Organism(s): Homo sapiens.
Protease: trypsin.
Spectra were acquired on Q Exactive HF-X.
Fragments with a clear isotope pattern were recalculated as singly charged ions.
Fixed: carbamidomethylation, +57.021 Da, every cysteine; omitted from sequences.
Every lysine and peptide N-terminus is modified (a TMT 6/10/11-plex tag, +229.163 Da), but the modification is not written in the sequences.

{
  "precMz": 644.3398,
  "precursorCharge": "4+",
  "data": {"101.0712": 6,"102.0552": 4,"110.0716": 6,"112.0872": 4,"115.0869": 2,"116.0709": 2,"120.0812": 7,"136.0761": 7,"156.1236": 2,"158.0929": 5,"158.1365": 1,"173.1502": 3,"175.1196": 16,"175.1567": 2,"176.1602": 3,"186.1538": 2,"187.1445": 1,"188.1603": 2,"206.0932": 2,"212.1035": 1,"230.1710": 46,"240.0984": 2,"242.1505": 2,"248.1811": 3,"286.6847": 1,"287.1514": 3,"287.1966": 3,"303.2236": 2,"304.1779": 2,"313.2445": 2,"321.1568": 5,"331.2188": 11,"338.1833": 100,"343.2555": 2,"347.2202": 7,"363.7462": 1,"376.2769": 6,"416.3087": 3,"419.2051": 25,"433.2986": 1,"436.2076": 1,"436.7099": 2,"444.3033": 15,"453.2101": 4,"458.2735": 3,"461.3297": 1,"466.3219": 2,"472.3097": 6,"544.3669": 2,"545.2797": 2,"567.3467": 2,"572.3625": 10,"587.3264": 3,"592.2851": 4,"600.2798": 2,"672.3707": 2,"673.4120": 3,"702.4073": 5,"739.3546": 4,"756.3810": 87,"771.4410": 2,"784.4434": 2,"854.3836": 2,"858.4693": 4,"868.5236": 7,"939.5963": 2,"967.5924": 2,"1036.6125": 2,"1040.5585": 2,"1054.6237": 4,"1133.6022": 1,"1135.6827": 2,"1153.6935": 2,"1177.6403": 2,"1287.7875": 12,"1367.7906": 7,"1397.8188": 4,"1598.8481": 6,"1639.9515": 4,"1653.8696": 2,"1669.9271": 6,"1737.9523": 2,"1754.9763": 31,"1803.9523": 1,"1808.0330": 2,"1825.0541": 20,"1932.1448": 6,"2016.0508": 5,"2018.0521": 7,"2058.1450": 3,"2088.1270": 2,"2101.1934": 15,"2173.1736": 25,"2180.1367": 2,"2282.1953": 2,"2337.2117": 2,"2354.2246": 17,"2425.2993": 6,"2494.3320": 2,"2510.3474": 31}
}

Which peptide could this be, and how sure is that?
TIQEM(+15.99)QQKLEDFRDYR
Confidence in the match: 99%
Alternative assignments: none found

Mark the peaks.
338.1833: y2, 756.3810: y5, 230.1710: tag ion, 1754.9763: b11-CH4SO, 2173.1736: b14-CH4SO, 419.2051: internal DFR, 175.1196: y1, 444.3033: b2, 331.2188: b1, 572.3625: b3, 120.0812: immonium F, 136.0761: immonium Y, 1598.8481: y10, 101.0712: immonium Q, 321.1568: y2-NH3, 158.0929: y1-NH3, 739.3546: y5-NH3, 112.0872: immonium R-NH3, 102.0552: immonium E, 453.2101: y3, 1397.8188: b8-CH4SO, 592.2851: y4-NH3, 1639.9515: b10-CH4SO, 2058.1450: b13-CH4SO, 416.3087: a2, 303.2236: a1, 784.4434: b5-CH4SO, 544.3669: a3, 2180.1367: y15-CH4SO, 1040.5585: b7-CH4SO, 854.3836: y6-NH3, 304.1779: internal FR, 242.1505: internal IQ, 436.2076: y6 2+

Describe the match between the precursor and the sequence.
The calculated m/z equals 644.3401; accordingly, the error equals -0.5 ppm.

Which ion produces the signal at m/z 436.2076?
The signal at m/z 436.2076 corresponds to y6 2+, namely the last 6 residues (DFRDYR), charge 2+.

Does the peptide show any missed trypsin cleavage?
No cut occurred after K8 and R13, so the count is 2.

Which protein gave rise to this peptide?
Alpha-actinin-4 (ACTN4, O43707), residues 324 to 339.